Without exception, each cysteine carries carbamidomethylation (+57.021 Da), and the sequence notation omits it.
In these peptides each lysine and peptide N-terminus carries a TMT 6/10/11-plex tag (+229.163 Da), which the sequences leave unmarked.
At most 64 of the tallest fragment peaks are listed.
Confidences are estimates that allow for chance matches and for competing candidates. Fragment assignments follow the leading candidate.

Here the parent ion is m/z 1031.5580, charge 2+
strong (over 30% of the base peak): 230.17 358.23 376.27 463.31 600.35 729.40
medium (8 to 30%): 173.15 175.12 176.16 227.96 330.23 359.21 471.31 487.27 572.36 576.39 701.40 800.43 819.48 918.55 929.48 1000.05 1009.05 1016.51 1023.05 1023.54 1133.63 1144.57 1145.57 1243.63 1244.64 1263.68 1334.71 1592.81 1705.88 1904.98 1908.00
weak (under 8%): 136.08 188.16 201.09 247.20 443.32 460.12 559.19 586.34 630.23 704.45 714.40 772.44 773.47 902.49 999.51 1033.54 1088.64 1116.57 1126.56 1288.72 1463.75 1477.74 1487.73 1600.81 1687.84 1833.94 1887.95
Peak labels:
376.27	y1
463.31	y2
576.39	y3
704.45	y4
819.48	y5
918.55	y6
1133.63	y8
358.23	b1
471.31	b2
600.35	b3
729.40	b4
800.43	b5
929.48	b6
1016.51	b7
1144.57	b8
1243.63	b9
1126.56	b8-H2O
330.23	a1
443.32	a2
572.36	a3
701.40	a4
772.44	a5
1116.57	a8
1023.05	parent-NH3++
201.09	internal EA
230.17	intact tag
1023.54	parent-NH3++ M+1
1145.57	b8 M+1
1244.64	b9 M+1
Putative peptide: QLEEAESQVS[+27.9949]QLSK, probability 0.90
Share of listed intensity explained: 65%
Measured neutral mass: 2061.101 Da

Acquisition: Organism: Drosophila melanogaster. The sample: material: embryos; time: 18-24 h after egg laying; extract: anti-HA immunoprecipitation; mixed conditions: BRWD3-HA IP and Oregon-R control IP, 3 replicates each. The peptides come from proteins digested with trypsin. Which instrument and fragmentation? Orbitrap Fusion and HCD.